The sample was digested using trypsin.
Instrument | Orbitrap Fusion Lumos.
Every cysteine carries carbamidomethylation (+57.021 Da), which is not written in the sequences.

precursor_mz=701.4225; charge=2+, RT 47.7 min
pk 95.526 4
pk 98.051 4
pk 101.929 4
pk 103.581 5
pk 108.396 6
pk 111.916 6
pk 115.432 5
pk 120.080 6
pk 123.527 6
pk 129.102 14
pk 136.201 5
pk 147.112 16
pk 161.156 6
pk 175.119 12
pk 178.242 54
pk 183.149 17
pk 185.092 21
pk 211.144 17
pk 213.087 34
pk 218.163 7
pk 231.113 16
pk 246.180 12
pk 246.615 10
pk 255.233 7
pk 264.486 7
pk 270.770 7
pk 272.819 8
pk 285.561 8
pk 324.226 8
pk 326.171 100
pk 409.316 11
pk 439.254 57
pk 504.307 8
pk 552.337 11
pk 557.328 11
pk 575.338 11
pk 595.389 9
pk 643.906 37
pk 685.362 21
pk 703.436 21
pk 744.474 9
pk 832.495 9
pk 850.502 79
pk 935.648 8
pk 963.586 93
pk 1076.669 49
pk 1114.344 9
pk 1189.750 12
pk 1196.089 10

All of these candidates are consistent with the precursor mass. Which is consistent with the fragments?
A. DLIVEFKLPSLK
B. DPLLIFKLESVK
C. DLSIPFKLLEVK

B. Matching b and y ions: 2 for A, 13 for B and 3 for C.

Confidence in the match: 0.99
Peaks accounted for:
- b3, 326.171
- y8, 963.586
- y7, 850.502
- b4, 439.254
- y9, 1076.669
- y11(2+), 643.906
- b2, 213.087
- y6, 703.436
- a2, 185.092
- int PL-CO, 183.149
- int PL, 211.144
- y1, 147.112
- y1-H2O, 129.102
- y10, 1189.750
- y2, 246.180
- b5, 552.337
- y5, 575.338
- y5-H2O, 557.328
- y7-H2O, 832.495
- int PLL, 324.226
- imm(F), 120.080